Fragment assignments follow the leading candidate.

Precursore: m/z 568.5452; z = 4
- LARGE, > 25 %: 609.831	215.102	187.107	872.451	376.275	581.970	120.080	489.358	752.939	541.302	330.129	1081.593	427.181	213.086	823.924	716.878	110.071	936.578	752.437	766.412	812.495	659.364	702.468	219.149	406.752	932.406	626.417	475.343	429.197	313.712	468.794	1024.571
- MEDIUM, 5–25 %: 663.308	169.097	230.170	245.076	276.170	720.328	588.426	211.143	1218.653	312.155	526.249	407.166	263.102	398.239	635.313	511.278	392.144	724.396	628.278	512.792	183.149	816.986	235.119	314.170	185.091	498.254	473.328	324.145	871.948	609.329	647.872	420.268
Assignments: 376.28 (y(1)); 489.36 (y(2)); 626.42 (y(3)); 313.71 (y(3)(2+)); 812.50 (y(4)); 406.75 (y(4)(2+)); 1024.57 (y(6)); 512.79 (y(6)(2+)); 1081.59 (y(7)); 541.30 (y(7)(2+)); 1218.65 (y(8)); 609.83 (y(8)(2+)); 659.36 (y(9)(2+)); 716.88 (y(10)(2+)); 766.41 (y(11)(2+)); 511.28 (y(11)(3+)); 823.92 (y(12)(2+)); 872.45 (y(13)(2+)); 581.97 (y(13)(3+)); 215.10 (b(2)); 314.17 (b(3)); 429.20 (b(4)); 398.24 (y(4)-17(2+)); 187.11 (a(2)); 185.09 (PD-28 internal); 213.09 (PD internal); 312.16 (DVP internal); 324.15 (WH internal); 330.13 (DVD internal); 407.17 (HGPD internal); 427.18 (DVPD internal); 526.25 (PDVDV internal); 663.31 (PDVDVH internal); 110.07 (immonium H); 230.17 (cleaved tag)
Call: VDVDVPDVDVHGPDWHLK(tmt) - 0.99
Modified residues: a TMT 6/10/11-plex tag on K18; Molecular formula: C100[13C]4H156N25[15N]O31; Monoisotopic mass: 2270.1534 Da; Intensity explained: 69%; Bond coverage: 15 of 17; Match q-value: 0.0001; Protein: AHNAK nucleoprotein (AHNAK, A0ABI8ARF9); Species: Felis catus; Neutral mass: 2270.152 Da; Order not fixed by the main ion series: V1-D2, P13-D14

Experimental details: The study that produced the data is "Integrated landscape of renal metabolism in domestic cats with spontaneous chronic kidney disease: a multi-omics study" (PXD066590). organism=Felis catus. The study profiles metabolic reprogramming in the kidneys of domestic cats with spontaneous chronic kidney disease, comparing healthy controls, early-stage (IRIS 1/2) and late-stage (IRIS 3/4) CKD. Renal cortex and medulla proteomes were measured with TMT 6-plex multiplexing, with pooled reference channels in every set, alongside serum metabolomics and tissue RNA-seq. The sample: material: kidney cortex. Proteolysis: trypsin. Instrument of acquisition: Orbitrap Fusion Lumos.